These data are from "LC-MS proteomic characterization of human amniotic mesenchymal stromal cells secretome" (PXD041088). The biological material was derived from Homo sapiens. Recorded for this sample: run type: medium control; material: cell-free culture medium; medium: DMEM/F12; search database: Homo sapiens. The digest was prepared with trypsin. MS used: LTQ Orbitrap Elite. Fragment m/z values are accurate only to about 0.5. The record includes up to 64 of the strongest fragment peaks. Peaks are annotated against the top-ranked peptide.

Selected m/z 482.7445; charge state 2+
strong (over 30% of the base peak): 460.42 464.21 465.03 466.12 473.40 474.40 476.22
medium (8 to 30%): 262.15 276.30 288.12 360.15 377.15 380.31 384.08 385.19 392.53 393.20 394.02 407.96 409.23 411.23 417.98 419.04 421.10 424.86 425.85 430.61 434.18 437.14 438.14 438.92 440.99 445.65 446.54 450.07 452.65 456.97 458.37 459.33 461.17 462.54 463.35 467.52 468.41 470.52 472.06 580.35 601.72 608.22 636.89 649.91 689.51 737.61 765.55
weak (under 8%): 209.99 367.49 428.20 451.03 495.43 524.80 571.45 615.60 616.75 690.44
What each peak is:
b3 +FND	377.15
y5-NH3	571.45
b3-NH3	360.15
y2 or b2	262.15
prec-H2O++	473.40
Best match: FNDNLVSR (confidence 0.60)
Measured neutral mass: 963.474 Da